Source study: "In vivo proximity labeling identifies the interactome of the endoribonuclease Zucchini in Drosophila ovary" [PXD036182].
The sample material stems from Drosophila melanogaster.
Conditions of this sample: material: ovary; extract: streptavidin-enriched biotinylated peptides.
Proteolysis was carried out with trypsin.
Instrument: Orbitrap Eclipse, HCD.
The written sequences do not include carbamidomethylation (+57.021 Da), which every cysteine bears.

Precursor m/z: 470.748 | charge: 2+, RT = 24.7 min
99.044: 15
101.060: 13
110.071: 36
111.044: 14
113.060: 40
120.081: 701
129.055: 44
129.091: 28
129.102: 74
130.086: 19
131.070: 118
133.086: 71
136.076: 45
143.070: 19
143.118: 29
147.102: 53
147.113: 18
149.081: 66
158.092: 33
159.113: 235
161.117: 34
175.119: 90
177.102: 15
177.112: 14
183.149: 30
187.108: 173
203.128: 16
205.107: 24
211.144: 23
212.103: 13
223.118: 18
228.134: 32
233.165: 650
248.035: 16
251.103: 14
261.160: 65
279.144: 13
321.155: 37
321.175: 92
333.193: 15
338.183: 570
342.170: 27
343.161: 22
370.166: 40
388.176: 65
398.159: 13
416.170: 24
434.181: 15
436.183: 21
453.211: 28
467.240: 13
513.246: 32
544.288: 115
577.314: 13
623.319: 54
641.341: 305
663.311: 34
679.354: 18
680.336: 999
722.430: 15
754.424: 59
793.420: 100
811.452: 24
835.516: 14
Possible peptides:
#1 FIGGLDYR, 0.99
Mods: none
Calculated mass: 939.4814 Da
Share of listed intensity explained: 61%
Neutral mass: 939.481 Da
Specificity: one end was not made by the enzyme
Order not shown by the fragments: G4-L5
Peaks accounted for: 175.119 [y1 +R] | 338.183 [y2 +Y] | 453.211 [y3 +D] | 623.319 [y5 +GL] | 680.336 [y6 +G] | 793.420 [y7 +I] | 261.160 [b2 +FI] | 158.092 [y1-NH3] | 321.155 [y2-NH3] | 436.183 [y3-NH3] | 663.311 [y6-NH3] | 233.165 [a2] | 228.134 [internal-IGG] | 343.161 [internal-GGLD] | 120.081 [immonium F] | 136.076 [immonium Y]